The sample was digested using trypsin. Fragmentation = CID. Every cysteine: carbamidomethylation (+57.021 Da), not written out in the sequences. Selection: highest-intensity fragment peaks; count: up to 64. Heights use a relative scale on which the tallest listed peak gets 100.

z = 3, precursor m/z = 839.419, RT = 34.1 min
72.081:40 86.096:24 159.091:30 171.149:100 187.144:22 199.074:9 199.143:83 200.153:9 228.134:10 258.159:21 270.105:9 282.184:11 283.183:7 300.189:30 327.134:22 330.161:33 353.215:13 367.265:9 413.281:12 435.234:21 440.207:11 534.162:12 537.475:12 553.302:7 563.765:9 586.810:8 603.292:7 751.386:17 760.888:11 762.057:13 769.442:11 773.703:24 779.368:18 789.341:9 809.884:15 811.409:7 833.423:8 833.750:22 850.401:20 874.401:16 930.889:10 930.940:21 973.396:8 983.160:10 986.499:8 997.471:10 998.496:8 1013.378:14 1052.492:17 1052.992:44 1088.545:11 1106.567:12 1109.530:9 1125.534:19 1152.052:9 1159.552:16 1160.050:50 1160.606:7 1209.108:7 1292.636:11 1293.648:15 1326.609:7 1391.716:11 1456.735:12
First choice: VVTLDQIESVWVQFASEQPYR with a sodium ion in place of a proton (+21.982 Da); the site is not settled (90%)
Neutral mass: 2515.235 Da
Fragment ions: 72.081 [immonium V] | 86.096 [immonium L/I] | 159.091 [immonium W] | 171.149 [a2] | 199.143 [b2] | 228.134 [int(VQ)] | 282.184 [b3-H2O] | 300.189 [b3] | 413.281 [b4] | 435.234 [y3] | 769.442 [b7] | 779.368 [y6] | 833.423 [precursor-H2O(3+)] | 833.750 [precursor-NH3(3+)] | 850.401 [y7] | 874.401 [y14(2+)] | 930.940 [y15(2+)] | 997.471 [y8] | 1052.492 [y17(2+)] | 1088.545 [b10-H2O] | 1106.567 [b10] | 1125.534 [y9] | 1159.552 [y19(2+)] | 1292.636 [b11] | 1293.648 [b11 iso1] | 1391.716 [b12]